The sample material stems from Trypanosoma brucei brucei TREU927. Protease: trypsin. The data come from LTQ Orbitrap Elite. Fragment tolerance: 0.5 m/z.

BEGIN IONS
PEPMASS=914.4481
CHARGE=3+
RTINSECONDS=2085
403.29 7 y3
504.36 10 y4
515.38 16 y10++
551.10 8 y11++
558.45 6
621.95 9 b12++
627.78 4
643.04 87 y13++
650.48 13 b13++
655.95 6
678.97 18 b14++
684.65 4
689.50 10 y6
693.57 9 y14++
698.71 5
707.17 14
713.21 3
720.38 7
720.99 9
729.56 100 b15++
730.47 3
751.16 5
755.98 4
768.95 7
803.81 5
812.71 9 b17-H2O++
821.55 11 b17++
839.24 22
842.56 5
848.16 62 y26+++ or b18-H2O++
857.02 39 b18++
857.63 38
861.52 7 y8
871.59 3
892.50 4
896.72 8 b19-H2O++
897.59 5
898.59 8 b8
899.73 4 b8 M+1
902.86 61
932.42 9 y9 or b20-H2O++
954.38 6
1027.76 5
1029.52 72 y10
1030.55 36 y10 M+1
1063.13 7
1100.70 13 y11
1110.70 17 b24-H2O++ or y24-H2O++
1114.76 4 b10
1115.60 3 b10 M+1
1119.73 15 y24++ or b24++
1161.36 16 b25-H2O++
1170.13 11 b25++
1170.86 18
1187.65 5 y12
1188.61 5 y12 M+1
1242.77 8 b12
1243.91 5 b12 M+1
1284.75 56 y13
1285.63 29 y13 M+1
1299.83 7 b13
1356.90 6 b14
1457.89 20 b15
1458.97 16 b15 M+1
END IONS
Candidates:
1) SIFRPPTVSEGAGGTPSAPAGDANTPMR, 0.99
Calculated mass: 2740.3239 Da
Precursor error: -0.5 ppm
Intensity explained: 75%
Protein: Uncharacterized protein (Tb09.211.3000, Q38DK6)
Taxon: Trypanosoma brucei
Measured neutral mass: 2740.322 Da
Order taken from the database: S1-V8, S9-E10, G11-A12, P19-A20, G21-D22, A23-N24, P26-R28